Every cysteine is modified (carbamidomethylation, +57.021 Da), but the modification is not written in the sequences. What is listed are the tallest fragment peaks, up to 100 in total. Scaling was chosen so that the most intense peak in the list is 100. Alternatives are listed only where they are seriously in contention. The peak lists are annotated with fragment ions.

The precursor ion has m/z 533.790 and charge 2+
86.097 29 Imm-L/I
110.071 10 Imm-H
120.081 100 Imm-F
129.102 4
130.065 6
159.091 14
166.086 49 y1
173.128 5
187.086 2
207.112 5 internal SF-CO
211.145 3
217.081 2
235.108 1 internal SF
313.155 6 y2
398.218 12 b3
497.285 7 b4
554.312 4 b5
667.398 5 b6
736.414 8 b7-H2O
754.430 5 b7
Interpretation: LFHVGLSFF, near certain
PTMs: none | Monoisotopic mass: 1065.5648 Da | Share of listed intensity explained: 87% | Protein's organism: Pseudomonas putida | Neutral mass: 1065.565 Da | Stretches of unproven order: L1-H3

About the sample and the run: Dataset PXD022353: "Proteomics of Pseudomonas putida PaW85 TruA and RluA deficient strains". Species sampled: Pseudomonas putida KT2440. Sample details: strain: PaW85 (KT2440 isogenic); material: whole cells; genotype: wild type; medium: M9 glucose + casamino acids; time: mid-log phase. The enzyme used for digestion was trypsin. Instrument used: LTQ Orbitrap XL.